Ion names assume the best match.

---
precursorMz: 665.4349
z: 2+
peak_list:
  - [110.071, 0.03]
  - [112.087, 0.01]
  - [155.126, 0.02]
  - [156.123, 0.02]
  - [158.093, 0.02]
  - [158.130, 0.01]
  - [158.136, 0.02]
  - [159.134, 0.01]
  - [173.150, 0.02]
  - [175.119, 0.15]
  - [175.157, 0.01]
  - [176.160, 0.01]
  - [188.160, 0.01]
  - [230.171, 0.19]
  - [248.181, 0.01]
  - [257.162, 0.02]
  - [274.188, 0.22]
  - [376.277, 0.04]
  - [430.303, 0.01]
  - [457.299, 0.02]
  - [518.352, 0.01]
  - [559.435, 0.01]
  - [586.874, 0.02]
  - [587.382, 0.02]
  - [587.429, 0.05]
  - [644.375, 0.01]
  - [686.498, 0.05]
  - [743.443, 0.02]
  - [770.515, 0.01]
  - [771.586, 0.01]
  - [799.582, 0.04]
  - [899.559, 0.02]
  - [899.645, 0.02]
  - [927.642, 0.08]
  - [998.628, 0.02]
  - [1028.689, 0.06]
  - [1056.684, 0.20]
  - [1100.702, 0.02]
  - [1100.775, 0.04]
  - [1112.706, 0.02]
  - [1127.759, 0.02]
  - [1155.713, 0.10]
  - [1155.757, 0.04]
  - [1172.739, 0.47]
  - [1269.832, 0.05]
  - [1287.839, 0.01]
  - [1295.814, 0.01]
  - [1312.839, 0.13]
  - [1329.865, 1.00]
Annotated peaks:
175.119,y1 +R
274.188,y2 +V
644.375,y5 +LQE
743.443,y6 +V
587.429,b1 +(+229.16)-K(+229.16)
686.498,b2 +V
799.582,b3 +L
927.642,b4 +Q
1056.684,b5 +E
1155.757,b6 +V
158.093,y1-NH3
257.162,y2-NH3
559.435,a1
771.586,a3
899.645,a4
1028.689,a5
1127.759,a6
1329.865,parent
112.087,Imm-R-NH3
230.171,whole tag
Call: (+229.16)-K(+229.16)VLQEVR
Assignment confidence: very strong, 99%
Not ruled out: none
Calculated mass: 1328.8546 Da
Cleavages seen: 6 of 6
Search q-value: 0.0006
Taxon: Homo sapiens

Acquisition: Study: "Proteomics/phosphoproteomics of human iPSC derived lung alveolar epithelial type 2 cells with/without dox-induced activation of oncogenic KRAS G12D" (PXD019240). The sample analysed here came from Homo sapiens. The sample: strain: iPSC line with NKX2-1 GFP and SFTPC tdTomato reporters; material: iPSC-derived alveolar epithelial type 2 cells; genotype: doxycycline-inducible KRAS G12D in AAVS1; extract: whole proteome; tmt mix: doxycycline vs vehicle. Digestion enzyme: trypsin. Spectrometer: Q Exactive HF-X. Processing: isotope clusters collapsed and converted to charge 1; other peaks left as measured.